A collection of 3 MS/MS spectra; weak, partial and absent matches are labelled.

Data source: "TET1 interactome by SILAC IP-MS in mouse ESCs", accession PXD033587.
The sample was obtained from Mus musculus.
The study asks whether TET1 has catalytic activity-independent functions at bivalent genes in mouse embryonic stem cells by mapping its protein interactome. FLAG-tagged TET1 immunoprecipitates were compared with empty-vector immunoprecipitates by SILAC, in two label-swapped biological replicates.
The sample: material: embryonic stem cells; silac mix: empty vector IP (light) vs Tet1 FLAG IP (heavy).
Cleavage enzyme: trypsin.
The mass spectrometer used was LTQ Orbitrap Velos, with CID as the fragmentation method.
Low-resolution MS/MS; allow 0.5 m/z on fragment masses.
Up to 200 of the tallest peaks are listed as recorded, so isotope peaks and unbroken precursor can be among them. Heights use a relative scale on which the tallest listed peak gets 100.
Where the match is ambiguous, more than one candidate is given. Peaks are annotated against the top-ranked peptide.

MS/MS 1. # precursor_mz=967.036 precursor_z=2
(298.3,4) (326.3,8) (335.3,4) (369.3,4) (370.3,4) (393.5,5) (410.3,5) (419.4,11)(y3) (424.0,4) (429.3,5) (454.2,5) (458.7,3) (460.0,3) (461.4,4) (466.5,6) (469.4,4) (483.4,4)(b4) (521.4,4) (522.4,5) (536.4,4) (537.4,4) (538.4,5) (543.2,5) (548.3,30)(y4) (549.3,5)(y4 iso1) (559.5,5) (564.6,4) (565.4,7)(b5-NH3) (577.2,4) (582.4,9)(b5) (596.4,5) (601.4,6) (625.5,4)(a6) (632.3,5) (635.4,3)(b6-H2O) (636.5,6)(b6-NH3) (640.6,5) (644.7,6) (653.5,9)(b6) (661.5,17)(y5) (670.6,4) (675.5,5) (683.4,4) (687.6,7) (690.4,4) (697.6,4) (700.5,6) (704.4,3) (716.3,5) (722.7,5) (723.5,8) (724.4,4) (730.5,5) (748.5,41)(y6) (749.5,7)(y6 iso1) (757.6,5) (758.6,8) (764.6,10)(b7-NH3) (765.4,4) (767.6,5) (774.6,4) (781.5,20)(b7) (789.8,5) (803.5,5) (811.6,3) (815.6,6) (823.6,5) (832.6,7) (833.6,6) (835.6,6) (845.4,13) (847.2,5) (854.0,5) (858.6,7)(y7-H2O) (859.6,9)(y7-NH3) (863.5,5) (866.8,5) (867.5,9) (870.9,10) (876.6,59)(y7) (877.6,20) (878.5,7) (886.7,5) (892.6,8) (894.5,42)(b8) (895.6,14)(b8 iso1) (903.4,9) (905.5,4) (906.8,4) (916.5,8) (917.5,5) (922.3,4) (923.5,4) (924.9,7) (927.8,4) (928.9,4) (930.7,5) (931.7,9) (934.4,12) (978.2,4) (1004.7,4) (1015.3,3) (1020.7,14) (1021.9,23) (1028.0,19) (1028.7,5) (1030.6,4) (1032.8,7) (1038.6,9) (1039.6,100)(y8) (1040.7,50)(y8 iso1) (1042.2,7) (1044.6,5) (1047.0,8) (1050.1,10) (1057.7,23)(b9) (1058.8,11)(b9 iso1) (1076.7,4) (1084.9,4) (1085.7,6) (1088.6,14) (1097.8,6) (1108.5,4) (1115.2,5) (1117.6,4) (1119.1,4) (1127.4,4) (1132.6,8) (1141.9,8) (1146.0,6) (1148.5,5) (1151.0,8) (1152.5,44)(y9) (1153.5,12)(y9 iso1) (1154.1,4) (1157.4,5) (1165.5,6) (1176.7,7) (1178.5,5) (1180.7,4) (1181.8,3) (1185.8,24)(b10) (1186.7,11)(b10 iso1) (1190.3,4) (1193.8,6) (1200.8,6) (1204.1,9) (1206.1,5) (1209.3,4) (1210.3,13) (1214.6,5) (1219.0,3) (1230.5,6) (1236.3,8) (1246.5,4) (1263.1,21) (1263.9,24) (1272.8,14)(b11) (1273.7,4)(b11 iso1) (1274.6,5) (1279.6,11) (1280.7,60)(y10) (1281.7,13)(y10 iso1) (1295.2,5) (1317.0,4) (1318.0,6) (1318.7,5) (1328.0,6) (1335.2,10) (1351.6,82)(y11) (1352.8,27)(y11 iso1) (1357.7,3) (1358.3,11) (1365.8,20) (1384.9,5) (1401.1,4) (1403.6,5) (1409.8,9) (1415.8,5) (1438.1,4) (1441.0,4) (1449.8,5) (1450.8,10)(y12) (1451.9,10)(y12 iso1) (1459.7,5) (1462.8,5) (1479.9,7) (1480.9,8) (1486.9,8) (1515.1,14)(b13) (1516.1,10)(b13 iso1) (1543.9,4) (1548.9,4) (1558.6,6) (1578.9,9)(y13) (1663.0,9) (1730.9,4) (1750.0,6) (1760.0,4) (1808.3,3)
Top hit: LLQQVAQIYQSIEFSR(+10)
Match confidence: 99%

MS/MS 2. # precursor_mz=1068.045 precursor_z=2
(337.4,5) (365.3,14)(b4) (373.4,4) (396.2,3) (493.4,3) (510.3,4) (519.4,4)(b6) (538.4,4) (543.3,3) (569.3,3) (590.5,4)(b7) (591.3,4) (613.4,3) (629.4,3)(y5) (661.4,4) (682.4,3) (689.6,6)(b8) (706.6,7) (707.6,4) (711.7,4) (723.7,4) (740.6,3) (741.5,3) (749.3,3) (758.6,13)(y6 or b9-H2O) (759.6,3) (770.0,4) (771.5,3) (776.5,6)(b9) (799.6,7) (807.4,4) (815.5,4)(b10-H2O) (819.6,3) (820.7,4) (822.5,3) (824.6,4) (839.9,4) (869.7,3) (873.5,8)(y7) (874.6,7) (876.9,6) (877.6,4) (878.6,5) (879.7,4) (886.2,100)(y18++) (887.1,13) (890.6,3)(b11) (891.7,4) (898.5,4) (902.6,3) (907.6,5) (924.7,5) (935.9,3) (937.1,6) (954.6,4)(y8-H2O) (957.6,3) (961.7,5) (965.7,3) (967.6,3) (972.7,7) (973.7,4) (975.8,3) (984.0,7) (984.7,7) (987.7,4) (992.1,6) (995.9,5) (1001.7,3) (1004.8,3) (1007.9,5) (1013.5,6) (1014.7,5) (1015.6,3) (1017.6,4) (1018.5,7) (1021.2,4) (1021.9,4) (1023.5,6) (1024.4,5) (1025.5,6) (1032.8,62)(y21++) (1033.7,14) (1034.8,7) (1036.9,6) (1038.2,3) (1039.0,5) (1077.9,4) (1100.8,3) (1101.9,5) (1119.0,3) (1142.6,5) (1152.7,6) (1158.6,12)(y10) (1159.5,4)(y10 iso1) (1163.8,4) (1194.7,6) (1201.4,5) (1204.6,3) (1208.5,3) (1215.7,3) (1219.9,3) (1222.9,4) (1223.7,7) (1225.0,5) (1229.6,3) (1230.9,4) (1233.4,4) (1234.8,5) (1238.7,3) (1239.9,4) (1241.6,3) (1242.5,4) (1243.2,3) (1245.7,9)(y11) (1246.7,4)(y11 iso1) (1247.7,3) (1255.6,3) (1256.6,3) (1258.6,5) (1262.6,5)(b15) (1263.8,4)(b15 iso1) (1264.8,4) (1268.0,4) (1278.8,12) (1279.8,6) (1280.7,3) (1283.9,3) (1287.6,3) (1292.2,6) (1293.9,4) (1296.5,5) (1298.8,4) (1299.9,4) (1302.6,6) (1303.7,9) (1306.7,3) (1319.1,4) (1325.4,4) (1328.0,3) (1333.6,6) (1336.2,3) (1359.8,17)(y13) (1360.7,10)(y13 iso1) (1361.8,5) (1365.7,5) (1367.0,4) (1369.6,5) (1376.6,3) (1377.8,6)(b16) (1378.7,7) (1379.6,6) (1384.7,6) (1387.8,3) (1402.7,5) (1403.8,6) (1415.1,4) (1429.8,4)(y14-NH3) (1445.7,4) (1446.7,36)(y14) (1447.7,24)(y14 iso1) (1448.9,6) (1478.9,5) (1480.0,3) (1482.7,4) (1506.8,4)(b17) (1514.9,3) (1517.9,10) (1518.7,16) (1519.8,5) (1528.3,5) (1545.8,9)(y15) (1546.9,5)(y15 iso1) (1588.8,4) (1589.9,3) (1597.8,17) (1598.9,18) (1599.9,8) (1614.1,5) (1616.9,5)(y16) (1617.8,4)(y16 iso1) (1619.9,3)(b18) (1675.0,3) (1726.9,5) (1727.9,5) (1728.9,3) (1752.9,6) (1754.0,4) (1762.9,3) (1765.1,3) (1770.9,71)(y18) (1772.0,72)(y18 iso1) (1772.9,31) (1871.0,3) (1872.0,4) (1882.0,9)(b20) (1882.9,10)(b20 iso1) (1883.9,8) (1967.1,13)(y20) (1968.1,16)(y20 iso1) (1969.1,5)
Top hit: APPVPGAVSGGSGEVDELFDVK(+8)
Match confidence: 99%

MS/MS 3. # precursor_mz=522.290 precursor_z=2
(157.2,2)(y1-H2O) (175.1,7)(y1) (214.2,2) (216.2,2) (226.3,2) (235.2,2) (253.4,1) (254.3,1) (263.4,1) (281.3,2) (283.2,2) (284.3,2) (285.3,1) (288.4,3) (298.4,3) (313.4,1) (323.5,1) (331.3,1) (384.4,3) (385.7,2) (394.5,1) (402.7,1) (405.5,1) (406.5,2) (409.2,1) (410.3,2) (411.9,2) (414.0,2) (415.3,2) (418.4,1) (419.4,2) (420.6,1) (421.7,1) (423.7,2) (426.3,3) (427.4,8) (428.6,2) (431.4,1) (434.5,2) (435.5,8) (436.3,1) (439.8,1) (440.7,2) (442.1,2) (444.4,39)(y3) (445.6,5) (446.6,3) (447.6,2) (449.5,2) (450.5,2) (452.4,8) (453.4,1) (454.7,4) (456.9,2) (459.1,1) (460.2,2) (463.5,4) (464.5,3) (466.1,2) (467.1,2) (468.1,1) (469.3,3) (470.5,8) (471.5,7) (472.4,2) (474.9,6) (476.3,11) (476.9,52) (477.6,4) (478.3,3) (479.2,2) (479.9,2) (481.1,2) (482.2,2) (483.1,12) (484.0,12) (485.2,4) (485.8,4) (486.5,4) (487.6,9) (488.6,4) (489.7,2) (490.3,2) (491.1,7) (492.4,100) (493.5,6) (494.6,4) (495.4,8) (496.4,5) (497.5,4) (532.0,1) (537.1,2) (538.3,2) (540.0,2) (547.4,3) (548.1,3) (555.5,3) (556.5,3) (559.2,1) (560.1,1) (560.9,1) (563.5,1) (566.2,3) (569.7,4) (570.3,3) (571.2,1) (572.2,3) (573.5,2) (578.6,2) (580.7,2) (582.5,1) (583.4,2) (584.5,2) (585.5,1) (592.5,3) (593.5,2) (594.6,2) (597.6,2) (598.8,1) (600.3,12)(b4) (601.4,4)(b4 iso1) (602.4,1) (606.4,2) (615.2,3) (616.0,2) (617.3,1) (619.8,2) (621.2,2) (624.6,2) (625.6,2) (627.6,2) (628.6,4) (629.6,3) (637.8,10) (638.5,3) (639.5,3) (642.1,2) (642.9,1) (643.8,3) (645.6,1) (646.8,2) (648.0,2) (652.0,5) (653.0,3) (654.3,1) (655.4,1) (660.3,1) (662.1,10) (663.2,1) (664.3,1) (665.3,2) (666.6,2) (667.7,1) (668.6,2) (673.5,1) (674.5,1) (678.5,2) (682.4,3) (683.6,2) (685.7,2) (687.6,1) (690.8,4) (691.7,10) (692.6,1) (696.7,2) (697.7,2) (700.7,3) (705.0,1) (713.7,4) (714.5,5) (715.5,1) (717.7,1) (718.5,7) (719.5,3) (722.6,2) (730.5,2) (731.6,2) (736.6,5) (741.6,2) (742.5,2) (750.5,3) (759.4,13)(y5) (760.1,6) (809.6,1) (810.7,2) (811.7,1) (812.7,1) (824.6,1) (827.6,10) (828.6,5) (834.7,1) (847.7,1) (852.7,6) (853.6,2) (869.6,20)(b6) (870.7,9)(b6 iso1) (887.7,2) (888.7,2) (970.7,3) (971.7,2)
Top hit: RQE(cam)ELRR
Match confidence: 60%
Other possibilities: (cam)-RQEELRR (5%)